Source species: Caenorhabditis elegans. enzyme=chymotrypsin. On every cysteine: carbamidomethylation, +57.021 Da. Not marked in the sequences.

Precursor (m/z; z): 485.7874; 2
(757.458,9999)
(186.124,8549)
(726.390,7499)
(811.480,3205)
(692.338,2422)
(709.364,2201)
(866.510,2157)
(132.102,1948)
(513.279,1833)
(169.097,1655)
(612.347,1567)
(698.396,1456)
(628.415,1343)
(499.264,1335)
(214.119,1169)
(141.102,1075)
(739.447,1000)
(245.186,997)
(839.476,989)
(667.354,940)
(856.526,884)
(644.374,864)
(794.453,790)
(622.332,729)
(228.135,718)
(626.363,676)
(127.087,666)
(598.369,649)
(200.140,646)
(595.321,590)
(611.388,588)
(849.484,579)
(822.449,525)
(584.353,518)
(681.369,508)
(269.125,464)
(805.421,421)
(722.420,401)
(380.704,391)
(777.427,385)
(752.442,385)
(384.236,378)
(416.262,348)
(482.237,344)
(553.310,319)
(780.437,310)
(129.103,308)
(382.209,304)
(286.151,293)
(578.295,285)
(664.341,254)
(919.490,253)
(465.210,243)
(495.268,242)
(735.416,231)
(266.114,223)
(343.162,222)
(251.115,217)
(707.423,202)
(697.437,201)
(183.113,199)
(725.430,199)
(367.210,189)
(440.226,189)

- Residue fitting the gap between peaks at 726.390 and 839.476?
  The observed gap, 113.086, agrees with the residue mass of leucine or isoleucine (L/I), 113.084.

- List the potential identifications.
  NVERLNLL 99%

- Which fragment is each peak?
  y1 at 132.102 | a2 at 186.124 | int(LN-CO) at 200.140 | b2 at 214.119 | int(LN) at 228.135 | y2 at 245.186 | int(ER) at 286.151 | b3 at 343.162 | int(RLN) at 384.236 | b4-NH3 at 482.237 | b4 at 499.264 | int(ERLN) at 513.279 | a5 at 584.353 | b5-NH3 at 595.321 | y5-NH3 at 611.388 | b5 at 612.347 | y5 at 628.415 | a6 at 698.396 | b6-NH3 at 709.364 | b6 at 726.390 | y6-H2O at 739.447 | y6 at 757.458 | a7 at 811.480 | b7-NH3 at 822.449 | b7 at 839.476 | y7 at 856.526

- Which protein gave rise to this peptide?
  Large ribosomal subunit protein uL4 (rpl-4, O02056), residues 230 to 237.

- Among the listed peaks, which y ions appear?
  y1, y2, y5, y6 and y7.